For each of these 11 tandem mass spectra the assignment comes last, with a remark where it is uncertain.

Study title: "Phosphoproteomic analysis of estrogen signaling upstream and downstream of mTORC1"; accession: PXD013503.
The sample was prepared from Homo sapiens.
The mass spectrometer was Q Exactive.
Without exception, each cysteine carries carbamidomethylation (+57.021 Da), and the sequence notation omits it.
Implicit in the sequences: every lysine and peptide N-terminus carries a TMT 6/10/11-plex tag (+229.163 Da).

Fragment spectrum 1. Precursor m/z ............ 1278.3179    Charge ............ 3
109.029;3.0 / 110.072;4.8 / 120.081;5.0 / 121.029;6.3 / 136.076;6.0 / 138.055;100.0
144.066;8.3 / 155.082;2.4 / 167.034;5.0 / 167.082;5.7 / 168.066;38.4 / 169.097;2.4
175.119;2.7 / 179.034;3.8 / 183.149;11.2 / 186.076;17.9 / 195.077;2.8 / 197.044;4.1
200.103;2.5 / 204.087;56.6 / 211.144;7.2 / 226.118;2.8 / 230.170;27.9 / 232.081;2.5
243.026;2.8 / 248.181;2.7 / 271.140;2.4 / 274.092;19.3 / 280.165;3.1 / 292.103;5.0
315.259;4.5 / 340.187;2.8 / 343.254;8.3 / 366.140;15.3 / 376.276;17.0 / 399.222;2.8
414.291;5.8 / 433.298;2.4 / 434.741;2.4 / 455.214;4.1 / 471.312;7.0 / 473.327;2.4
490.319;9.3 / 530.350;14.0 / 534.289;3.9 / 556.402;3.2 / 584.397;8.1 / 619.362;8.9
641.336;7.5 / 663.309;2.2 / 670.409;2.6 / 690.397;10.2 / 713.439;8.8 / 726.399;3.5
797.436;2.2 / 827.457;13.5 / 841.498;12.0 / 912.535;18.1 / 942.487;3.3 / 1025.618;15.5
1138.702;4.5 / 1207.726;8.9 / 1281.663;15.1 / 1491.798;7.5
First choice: unknown
Neutral mass: 3831.932 Da

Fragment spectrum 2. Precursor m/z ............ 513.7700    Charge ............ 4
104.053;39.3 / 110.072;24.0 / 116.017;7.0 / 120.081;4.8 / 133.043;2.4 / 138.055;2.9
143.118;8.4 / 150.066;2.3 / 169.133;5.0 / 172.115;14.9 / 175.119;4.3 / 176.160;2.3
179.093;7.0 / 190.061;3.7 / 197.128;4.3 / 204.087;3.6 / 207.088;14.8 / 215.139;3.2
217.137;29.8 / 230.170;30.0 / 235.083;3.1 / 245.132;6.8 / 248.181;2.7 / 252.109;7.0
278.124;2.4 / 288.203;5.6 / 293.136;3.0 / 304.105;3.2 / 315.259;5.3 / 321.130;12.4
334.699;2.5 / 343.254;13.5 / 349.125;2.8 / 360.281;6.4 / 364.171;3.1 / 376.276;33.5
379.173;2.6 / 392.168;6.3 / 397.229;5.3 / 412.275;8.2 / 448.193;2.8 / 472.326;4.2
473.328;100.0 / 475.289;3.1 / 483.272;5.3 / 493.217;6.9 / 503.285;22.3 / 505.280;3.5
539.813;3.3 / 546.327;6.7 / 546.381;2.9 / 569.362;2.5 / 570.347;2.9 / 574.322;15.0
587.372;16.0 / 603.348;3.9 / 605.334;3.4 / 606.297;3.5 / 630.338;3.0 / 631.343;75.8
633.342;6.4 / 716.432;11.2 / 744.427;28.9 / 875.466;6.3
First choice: unassigned
Neutral mass: 2051.051 Da

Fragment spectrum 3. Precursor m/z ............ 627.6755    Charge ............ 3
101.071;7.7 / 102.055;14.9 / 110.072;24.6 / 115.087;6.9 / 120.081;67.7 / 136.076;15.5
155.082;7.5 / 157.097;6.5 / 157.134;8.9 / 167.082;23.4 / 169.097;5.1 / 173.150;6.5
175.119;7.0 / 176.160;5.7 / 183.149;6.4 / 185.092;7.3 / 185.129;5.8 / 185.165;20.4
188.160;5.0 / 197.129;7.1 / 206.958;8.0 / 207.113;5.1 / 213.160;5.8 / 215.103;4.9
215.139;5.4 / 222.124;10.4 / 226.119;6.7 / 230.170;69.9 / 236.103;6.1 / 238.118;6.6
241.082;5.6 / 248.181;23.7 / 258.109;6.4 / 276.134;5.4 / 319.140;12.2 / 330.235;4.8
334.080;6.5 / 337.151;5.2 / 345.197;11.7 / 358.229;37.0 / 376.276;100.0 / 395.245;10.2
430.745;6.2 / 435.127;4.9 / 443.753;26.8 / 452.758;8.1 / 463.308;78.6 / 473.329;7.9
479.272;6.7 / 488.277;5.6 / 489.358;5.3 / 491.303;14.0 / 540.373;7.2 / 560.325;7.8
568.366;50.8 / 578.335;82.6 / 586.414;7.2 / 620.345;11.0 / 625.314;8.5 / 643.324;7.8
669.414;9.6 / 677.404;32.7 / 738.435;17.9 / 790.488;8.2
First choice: QPLTS[Phospho]PSALVDSK - strong, 95%
Theoretical neutral mass: 1880.0062 Da | Explained intensity: 59% | Neutral mass: 1880.005 Da | Order taken from the database: P2-L3, S5-A8
Matched peaks:
* 101.071 = imm Q
* 157.097 = internal PS-CO
* 157.134 = internal AL-CO
* 167.082 = internal PS-H2O
* 185.092 = internal PS
* 185.129 = internal AL
* 185.165 = internal LV-CO
* 197.129 = internal LT-H2O
* 213.160 = internal LV
* 215.103 = internal VD
* 215.139 = internal LT
* 230.170 = intact tag
* 330.235 = a_1
* 358.229 = b_1
* 376.276 = y_1
* 463.308 = y_2
* 540.373 = a_3
* 560.325 = y_3-H2O
* 568.366 = b_3
* 578.335 = y_3
* 669.414 = b_4
* 677.404 = y_4
* 738.435 = b_5-H3PO4
* 790.488 = y_5

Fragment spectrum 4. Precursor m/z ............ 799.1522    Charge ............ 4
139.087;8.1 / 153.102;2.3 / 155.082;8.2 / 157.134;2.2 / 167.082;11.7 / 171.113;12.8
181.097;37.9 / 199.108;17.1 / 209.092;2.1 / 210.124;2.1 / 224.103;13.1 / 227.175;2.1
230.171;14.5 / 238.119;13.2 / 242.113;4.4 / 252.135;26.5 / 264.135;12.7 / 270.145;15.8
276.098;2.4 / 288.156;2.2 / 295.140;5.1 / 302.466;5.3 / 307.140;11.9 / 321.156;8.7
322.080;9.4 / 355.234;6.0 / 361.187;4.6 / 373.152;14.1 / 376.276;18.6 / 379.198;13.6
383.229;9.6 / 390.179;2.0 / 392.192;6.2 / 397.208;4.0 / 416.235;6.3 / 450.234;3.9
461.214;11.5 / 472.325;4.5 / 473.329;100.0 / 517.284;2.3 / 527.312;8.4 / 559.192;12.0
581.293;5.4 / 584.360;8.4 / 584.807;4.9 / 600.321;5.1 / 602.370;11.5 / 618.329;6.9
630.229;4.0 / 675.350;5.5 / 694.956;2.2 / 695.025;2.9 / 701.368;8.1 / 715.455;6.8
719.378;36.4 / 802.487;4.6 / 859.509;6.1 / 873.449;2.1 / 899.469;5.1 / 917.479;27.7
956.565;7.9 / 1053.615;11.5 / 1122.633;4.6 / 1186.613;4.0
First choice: unassigned
Neutral mass: 3192.580 Da

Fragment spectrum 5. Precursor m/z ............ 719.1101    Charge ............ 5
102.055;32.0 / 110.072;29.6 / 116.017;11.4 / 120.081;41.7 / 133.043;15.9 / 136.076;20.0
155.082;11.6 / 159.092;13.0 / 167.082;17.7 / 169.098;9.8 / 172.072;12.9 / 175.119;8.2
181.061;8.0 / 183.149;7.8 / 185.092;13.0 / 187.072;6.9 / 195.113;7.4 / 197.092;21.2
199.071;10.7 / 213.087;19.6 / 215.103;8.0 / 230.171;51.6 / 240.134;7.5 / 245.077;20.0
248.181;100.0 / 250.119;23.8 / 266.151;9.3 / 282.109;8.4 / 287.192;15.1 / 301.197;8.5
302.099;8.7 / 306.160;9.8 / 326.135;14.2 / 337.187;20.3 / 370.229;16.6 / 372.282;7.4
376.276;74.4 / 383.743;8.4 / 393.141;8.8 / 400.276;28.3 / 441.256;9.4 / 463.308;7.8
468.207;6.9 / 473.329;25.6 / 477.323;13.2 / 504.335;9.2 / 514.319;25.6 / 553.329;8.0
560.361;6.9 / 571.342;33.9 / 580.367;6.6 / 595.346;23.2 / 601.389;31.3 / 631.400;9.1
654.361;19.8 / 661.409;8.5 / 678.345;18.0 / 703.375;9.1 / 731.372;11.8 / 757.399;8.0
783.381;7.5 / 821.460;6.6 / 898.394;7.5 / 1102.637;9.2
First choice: unknown
Neutral mass: 3590.514 Da

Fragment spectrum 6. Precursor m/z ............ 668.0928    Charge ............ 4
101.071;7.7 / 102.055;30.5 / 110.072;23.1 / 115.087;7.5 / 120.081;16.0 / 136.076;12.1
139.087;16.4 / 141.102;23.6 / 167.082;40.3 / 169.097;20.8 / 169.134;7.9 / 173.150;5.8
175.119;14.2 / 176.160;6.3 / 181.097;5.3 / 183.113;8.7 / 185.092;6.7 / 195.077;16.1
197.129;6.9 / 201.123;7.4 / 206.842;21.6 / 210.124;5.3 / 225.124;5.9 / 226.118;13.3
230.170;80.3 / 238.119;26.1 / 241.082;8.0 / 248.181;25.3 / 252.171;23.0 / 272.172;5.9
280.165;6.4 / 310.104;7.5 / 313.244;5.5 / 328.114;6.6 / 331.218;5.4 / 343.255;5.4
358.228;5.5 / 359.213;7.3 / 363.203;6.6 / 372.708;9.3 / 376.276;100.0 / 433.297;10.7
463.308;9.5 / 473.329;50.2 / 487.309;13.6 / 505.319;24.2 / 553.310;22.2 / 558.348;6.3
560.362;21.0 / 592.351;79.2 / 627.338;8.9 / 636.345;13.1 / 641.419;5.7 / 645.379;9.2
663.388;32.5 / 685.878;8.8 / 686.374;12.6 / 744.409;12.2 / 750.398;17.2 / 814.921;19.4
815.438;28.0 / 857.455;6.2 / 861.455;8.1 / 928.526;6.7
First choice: EINAREESLVEELS[Phospho]PASEK with an M+1 precursor - very strong, 98%
Theoretical neutral mass: 2667.3410 Da | Explained intensity: 43% | Neutral mass: 2668.342 Da (M+1 peak) | Order taken from the database: I2-L9, L13-P15
Matched peaks:
* 102.055 = imm E
* 230.170 = intact tag
* 331.218 = a_1
* 359.213 = b_1
* 376.276 = y_1
* 487.309 = y_2-H2O
* 505.319 = y_2
* 558.348 = a_3
* 592.351 = y_3
* 627.338 = b_9-H2O^2
* 636.345 = b_9^2
* 645.379 = y_4-H2O
* 663.388 = y_4
* 685.878 = b_10^2
* 686.374 = b_10^2 isotope
* 750.398 = b_11^2
* 814.921 = b_12^2

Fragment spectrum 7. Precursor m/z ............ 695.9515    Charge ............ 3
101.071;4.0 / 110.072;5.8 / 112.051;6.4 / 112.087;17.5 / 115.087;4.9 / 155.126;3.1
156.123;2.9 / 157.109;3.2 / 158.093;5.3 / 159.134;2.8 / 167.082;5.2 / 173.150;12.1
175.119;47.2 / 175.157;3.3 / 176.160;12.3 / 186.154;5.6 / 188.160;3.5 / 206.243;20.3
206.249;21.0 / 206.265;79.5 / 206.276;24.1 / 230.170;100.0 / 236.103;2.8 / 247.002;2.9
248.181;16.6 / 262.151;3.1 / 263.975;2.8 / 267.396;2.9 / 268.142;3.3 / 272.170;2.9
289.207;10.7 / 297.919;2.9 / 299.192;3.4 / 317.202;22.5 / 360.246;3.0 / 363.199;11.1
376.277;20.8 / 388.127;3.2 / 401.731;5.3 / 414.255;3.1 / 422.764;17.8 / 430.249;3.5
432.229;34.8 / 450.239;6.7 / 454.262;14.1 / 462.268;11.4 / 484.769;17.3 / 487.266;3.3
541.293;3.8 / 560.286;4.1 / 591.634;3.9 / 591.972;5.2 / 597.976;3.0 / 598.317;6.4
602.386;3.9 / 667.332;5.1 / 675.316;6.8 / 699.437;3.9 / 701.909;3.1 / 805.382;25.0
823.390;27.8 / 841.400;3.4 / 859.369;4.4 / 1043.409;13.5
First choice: none found
Neutral mass: 2084.833 Da

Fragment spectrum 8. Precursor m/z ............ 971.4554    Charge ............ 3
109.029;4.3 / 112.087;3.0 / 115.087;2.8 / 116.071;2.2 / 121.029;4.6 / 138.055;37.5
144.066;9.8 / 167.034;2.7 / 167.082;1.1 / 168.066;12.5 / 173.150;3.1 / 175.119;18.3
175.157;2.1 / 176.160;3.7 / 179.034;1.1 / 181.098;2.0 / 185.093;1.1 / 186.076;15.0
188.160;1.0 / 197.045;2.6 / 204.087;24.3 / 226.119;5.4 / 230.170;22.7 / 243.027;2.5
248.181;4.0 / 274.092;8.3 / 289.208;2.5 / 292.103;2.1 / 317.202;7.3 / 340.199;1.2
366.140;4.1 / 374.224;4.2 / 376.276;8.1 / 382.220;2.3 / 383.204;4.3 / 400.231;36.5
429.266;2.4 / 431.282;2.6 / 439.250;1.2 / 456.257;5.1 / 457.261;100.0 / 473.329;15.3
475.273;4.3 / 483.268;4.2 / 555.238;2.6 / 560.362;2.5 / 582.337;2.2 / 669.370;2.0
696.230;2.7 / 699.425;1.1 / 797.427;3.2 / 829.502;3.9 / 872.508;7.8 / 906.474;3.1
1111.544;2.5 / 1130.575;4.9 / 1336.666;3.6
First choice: no reliable match
Neutral mass: 2911.344 Da

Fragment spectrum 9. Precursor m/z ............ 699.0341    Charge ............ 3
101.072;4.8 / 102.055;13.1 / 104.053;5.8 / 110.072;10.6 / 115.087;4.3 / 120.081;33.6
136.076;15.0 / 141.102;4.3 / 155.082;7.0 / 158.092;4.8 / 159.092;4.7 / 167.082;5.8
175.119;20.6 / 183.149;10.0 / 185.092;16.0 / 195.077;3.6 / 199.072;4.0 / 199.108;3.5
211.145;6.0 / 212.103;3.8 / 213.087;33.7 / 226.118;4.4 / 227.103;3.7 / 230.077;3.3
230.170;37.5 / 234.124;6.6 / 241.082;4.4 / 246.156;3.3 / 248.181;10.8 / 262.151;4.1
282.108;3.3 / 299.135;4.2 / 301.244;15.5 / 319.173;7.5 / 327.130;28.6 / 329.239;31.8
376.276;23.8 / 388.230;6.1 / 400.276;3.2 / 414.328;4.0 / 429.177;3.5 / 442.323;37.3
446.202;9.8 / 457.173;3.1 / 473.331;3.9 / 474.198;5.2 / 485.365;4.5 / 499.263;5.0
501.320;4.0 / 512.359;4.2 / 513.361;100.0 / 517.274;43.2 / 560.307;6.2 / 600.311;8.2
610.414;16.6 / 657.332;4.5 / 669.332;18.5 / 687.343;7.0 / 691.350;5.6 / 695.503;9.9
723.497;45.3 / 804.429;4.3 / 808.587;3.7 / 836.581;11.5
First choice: none found
Neutral mass: 2094.080 Da

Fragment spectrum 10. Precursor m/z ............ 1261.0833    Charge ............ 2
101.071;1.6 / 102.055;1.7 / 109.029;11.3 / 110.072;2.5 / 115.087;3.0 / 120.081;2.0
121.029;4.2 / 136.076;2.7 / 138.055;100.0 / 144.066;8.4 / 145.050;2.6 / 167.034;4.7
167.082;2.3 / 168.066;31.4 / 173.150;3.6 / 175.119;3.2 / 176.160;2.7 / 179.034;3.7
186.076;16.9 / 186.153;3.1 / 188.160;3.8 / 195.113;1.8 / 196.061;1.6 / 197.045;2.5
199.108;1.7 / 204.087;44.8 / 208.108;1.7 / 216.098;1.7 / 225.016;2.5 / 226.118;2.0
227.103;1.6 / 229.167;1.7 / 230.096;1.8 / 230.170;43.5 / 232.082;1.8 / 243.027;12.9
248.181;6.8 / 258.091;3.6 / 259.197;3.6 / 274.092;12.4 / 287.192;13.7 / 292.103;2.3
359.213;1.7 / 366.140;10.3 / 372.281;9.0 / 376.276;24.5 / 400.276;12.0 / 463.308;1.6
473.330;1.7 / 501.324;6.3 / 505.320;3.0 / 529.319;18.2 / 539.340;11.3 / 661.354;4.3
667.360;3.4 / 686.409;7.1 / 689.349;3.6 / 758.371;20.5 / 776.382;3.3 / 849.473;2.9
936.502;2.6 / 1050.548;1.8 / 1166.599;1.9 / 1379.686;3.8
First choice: no confident match
Neutral mass: 2520.152 Da

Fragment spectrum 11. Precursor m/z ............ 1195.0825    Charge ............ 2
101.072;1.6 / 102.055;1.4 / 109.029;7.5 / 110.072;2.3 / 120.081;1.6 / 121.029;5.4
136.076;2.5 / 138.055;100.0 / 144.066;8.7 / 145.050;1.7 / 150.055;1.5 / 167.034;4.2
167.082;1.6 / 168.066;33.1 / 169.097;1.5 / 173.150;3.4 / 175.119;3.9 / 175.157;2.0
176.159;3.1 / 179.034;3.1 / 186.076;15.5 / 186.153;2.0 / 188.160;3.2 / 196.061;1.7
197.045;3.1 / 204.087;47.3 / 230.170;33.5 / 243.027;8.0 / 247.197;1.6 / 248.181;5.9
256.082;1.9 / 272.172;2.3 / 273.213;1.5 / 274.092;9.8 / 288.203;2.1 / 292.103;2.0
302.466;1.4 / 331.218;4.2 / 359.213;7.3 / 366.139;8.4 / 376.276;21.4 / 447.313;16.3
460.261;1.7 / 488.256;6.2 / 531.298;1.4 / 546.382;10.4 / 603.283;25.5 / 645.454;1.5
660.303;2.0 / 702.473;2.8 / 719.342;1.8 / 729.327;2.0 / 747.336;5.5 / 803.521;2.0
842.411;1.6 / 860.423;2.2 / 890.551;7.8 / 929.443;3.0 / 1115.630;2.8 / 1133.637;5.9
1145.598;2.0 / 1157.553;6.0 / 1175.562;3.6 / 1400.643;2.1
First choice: no confident match
Neutral mass: 2388.150 Da